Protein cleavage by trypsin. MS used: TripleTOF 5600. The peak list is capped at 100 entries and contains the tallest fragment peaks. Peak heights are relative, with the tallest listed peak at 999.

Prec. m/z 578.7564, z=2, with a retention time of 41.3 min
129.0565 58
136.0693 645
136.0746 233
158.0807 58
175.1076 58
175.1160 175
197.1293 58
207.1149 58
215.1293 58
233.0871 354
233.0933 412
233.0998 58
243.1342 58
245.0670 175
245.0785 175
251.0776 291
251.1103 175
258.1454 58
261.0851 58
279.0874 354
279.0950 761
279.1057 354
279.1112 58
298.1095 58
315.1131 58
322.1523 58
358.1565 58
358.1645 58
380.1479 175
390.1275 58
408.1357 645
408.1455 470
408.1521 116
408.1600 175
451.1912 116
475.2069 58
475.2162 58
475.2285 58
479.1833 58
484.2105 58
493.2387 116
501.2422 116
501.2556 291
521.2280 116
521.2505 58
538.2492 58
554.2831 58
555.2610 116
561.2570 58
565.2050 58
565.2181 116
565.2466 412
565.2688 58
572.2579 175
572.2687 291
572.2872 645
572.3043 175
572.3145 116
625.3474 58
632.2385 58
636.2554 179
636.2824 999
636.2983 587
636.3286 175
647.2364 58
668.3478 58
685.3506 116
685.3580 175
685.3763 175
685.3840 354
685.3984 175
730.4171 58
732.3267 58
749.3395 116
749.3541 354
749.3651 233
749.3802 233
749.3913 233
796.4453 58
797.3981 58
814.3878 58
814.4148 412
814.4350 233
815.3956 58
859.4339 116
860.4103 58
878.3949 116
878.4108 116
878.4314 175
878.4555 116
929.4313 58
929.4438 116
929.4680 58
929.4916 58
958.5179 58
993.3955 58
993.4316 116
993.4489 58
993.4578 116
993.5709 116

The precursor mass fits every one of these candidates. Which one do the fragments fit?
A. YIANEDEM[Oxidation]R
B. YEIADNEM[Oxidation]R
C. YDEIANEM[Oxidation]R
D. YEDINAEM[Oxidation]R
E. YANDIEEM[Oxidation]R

Final answer: C, YDEIANEM[Oxidation]R. b and y ions with a match: 4 for A, 5 for B, 11 for C, 8 for D and 4 for E.

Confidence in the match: confident
Fragment matches:
mz,ion
136.0746,imm Y
175.1160,y1
261.0851,b2-H2O
279.0950,b2
322.1523,y2
380.1479,a3
390.1275,b3-H2O
408.1357,b3
451.1912,y3
501.2422,y4-CH4SO
521.2280,b4
565.2466,y4
636.2824,y5
732.3267,y6-NH3
749.3651,y6
860.4103,y7-H2O
878.4108,y7
929.4313,y8-CH4SO
993.4316,y8